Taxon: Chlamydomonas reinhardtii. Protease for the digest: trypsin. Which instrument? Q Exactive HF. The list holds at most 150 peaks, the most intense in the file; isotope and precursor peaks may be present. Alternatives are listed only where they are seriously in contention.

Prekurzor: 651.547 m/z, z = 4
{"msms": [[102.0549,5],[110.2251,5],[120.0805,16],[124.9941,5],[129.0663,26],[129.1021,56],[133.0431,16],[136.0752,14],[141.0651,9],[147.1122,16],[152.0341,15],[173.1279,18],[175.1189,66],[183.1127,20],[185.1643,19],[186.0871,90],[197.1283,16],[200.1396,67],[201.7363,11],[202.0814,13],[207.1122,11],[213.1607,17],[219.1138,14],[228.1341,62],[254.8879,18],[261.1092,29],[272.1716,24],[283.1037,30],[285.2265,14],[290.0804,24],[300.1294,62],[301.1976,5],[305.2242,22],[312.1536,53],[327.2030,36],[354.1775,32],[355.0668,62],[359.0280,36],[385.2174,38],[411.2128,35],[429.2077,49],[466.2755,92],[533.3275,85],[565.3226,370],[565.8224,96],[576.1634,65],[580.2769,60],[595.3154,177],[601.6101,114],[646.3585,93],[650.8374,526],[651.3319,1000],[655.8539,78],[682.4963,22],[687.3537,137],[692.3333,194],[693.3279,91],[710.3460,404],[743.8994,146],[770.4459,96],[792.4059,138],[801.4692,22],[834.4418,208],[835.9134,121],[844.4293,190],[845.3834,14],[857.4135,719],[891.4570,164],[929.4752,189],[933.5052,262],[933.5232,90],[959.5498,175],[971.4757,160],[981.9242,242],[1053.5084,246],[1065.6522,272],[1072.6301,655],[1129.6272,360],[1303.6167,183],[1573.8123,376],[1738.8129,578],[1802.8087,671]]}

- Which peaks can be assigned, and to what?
  y6: 857.41
y14: 1802.81
y14-CH4SO: 1738.81
y5: 710.35
y15++: 981.92
y5-H2O: 692.33
y4: 595.32
y14+++: 601.61
y3: 466.28
b2: 186.09
y1: 175.12
b3: 300.13
y6++: 429.21
int(NLV): 327.20
b3-NH3: 283.10
imm. F: 120.08
imm. C(cam): 133.04
imm. Y: 136.08
imm. E: 102.05

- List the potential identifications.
  #1 GQNLVEC[+57.0215]PNC[+57.0215]KADM[+15.9949]IFDEYKR: firm